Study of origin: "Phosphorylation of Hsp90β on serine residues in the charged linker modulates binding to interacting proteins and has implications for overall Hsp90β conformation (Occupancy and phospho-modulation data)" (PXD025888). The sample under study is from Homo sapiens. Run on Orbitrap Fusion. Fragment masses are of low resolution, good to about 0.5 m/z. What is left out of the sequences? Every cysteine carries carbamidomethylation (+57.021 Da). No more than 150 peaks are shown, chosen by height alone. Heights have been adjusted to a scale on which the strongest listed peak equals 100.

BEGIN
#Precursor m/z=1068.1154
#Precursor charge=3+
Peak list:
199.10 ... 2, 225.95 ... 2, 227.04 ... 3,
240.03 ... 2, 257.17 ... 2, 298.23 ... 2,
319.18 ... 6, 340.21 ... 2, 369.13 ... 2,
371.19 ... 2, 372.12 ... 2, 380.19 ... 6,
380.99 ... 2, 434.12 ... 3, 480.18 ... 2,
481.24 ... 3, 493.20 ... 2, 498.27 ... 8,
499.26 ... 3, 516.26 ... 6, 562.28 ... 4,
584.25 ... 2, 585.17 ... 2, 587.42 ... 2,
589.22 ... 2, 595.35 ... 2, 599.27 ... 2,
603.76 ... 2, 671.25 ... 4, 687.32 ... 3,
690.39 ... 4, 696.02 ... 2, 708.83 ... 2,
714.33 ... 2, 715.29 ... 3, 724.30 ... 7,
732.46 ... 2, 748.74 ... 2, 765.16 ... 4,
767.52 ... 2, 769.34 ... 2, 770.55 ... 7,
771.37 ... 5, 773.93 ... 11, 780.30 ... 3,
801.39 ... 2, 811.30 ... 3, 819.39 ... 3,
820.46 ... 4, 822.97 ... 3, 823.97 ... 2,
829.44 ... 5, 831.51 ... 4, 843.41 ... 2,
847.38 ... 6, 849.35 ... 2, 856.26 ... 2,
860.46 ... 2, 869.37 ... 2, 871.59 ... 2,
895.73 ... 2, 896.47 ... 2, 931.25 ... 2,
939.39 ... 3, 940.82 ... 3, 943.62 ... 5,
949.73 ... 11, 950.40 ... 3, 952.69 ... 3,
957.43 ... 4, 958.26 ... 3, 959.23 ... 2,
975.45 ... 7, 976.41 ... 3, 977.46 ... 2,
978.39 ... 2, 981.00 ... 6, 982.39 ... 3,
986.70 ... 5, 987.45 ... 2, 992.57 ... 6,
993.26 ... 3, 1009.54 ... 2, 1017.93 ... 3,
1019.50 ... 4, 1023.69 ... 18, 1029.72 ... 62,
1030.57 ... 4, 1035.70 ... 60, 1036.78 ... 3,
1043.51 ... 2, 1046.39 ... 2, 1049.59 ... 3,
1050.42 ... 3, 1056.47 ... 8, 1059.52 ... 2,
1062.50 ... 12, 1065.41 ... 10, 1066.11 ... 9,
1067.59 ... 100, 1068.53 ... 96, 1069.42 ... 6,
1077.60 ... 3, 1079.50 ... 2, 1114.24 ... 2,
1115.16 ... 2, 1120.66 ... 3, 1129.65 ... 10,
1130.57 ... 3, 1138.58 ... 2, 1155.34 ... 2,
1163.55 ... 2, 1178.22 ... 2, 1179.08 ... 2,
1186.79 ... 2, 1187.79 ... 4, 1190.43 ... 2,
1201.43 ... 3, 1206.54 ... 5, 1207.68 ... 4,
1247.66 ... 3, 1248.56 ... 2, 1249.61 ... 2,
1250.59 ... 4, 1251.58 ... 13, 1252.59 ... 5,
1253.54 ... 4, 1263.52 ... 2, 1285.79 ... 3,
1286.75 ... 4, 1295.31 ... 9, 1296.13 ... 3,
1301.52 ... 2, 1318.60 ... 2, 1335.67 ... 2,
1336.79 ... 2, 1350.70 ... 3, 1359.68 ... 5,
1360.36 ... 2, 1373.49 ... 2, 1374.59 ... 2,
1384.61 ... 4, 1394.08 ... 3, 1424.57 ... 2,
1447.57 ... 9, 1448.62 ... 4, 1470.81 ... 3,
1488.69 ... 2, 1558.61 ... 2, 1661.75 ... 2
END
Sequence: EEKESEDKPEIEDVGS[+79.9663]DEEEEKKDGDK
P(correct): 99%
Next best: none found
Mods: phosphorylation on S16; Elemental formula: C126H201N32O63P; Monoisotopic mass: 3201.3246 Da; Precursor mass error: -0.1 ppm; Bonds covered: 13 of 26; Order taken from the database: E1-E4, S5-E6, E10-D13, V14-G15, S16-D17, G25-K27
Ions assigned: y3 319.18; y4 434.12; b4-H2O 498.27; b4 516.26; y5 562.28; y6 690.39; y13-H3PO4 2+ 724.30; b6 732.46; b7 847.38; y25-H3PO4 3+ or b17-H3PO4 2+ 949.73; b8 975.45; b8 13C 976.41; precursor-H3PO4 3+ 1035.70; precursor-H2O 3+ 1062.50; y18 2+ 1066.11; y9 1077.60; y20-H3PO4 2+ 1129.65; y10 1206.54; y10 13C 1207.68; y22-H3PO4 2+ 1251.58; y23-H3PO4 2+ 1295.31; y24-H3PO4 2+ 1359.68; y13-H3PO4 1447.57; y13-H3PO4 13C 1448.62; y12 1488.69; b13 1558.61; y15-H3PO4 1661.75